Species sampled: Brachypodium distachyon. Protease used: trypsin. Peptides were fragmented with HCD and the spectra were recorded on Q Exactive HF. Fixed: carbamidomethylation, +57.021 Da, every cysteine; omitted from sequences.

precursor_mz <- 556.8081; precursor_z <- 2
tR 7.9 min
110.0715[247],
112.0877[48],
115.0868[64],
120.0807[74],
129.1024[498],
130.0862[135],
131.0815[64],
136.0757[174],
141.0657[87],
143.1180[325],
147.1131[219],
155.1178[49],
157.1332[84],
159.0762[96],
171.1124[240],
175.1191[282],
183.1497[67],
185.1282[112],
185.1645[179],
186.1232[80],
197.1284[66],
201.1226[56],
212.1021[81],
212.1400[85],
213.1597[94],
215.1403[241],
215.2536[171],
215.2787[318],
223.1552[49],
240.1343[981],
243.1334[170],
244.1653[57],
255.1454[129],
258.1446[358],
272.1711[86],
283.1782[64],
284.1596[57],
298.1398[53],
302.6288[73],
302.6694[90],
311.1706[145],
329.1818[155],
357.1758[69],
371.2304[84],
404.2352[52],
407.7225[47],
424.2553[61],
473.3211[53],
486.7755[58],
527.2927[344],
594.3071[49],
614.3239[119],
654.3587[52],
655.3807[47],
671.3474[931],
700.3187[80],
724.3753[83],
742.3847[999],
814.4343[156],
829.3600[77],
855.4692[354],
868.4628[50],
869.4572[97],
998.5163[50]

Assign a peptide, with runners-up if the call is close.
GTVIAGSPSAPR, firm

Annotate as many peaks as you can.
m/z 112.0877: imm R-NH3
m/z 131.0815: a2
m/z 141.0657: b2-H2O
m/z 157.1332: IA-CO internal
m/z 159.0762: b2
m/z 175.1191: y1
m/z 185.1282: IA internal
m/z 185.1645: VI-CO internal
m/z 201.1226: TV internal
m/z 213.1597: VI internal
m/z 240.1343: b3-H2O
m/z 255.1454: y2-NH3
m/z 258.1446: b3
m/z 272.1711: y2
m/z 329.1818: IAGS internal
m/z 371.2304: b4
m/z 424.2553: b5-H2O
m/z 527.2927: y5
m/z 614.3239: y6
m/z 671.3474: y7
m/z 724.3753: y8-H2O
m/z 742.3847: y8
m/z 855.4692: y9

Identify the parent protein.
Subtilisin-like protease (LOC100837181, I1IEK4), residues 485 to 496.